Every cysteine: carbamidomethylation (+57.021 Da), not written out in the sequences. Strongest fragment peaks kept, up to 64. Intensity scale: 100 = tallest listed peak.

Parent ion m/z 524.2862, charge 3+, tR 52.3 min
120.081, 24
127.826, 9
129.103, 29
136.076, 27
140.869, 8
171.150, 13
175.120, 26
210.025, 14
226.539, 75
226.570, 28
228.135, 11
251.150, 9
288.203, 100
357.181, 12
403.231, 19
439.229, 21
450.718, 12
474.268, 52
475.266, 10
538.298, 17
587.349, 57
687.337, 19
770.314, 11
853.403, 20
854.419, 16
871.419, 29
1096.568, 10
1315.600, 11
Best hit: LNEKSDPSILADLR, confident, 99%
PTMs: none | Formula: C67H115N19O24 | Calculated mass: 1569.8362 Da | Precursor mass error: +0.3 ppm | Bonds covered: 9 of 13 | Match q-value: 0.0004 | Observed mass: 1569.837 Da | Stretches of unproven order: L1-N2, K4-D6, P7-S8
Peaks accounted for: {"y1": 175.120, "b2": 228.135, "y2": 288.203, "b3": 357.181, "y3": 403.231, "y4": 474.268, "y5": 587.349, "b6": 687.337, "b8-H2O": 853.403, "b8": 871.419}

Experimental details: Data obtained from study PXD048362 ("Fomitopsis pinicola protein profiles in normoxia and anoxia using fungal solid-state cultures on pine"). In terms of species, the sample is from Fomitopsis pinicola. Proteins were proteolysed with trypsin. Run on Orbitrap Exploris 480.